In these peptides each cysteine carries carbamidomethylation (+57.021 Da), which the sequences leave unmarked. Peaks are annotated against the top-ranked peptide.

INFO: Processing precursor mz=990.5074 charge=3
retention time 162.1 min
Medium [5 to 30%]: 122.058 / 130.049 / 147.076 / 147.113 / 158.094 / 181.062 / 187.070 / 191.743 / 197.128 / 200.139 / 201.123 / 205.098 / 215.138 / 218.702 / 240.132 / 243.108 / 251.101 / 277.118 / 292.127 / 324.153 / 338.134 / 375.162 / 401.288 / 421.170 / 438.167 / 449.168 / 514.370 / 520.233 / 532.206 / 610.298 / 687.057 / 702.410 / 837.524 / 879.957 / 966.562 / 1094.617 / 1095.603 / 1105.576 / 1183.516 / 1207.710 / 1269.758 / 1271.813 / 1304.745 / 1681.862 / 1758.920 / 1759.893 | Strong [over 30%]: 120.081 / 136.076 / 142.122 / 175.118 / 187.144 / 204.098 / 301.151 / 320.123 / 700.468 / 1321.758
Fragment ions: [(175.12, "y(1) +R"), (401.29, "y(3) +LI"), (514.37, "y(4) +I"), (700.47, "y(6) +SV"), (837.52, "y(7) +H"), (966.56, "y(8) +E"), (1094.62, "y(9) +Q"), (1207.71, "y(10) +L"), (1321.76, "y(11) +N"), (1758.92, "y(16)"), (879.96, "y(16)²⁺"), (215.14, "b(2) +LT"), (158.09, "y(1)-NH3"), (1304.75, "y(11)-NH3"), (197.13, "b(2)-H2O"), (187.14, "a(2)"), (187.07, "internal GE"), (205.10, "internal GF"), (251.10, "internal SY"), (277.12, "internal FE"), (320.12, "internal SSY-H2O"), (338.13, "internal SSY"), (120.08, "imm. F"), (136.08, "imm. Y")]
Top candidate: LTNGFEVSSYIGGEGHNLQEHSVILIR [0.90]
Mods: none; Theoretical neutral mass: 2968.5043 Da; Matched intensity: 57%; Backbone bonds with an ion: 11 of 26; From protein: Small ribosomal subunit protein uS12 (rpsL, B4EYV9); Neutral mass: 2968.500 Da

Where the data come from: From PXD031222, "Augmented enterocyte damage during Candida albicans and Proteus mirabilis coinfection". The study covers Candida albicans and Proteus mirabilis HI4320. Conditions of this sample: strain: HI4320; medium: KBM cell culture medium; treatment: none (unconditioned medium); time: 5 h. The proteins underwent trypsin digestion. Mass spectrometer used: Q Exactive HF.